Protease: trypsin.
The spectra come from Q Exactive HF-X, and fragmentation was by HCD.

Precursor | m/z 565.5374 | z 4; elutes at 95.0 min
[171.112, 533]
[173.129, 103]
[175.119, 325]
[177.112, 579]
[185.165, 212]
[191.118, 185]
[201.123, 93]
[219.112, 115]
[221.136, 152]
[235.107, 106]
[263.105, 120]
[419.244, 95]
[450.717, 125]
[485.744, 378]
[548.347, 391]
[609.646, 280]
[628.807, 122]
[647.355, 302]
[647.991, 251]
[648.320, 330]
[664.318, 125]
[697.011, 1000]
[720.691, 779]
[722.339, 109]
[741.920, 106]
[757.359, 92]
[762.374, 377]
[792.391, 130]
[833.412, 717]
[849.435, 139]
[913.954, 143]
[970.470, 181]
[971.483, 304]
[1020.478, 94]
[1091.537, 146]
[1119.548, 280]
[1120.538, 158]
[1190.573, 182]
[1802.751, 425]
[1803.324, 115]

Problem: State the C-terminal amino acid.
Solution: R, that is, arginine.

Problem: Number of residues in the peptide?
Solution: Length: 19 residues.

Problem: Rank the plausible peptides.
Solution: VAFDELVREMVHADVELMR
Confidence: 99%

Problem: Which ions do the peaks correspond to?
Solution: 697.011 y17^3; 720.691 y18^3; 833.412 y7; 171.112 b2; 485.744 y8^2; 762.374 y6; 648.320 y16^3 M+1; 175.119 y1; 971.483 y16^2; 647.355 y5; 609.646 y15^3; 647.991 y16^3; 191.118 internal AF-CO; 1190.573 b10; 970.470 y8; 913.954 y15^2; 849.435 y14^2; 263.105 internal FD; 219.112 internal AF; 235.107 internal FD-CO; 419.244 y3

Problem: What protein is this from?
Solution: GDP-mannose 4,6 dehydratase (GMDS, O60547), residues 349 to 367.

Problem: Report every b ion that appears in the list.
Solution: b2 and b10.

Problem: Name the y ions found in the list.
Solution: y1, y3, y5, y6, y7, y8, y14, y15, y16, y17 and y18.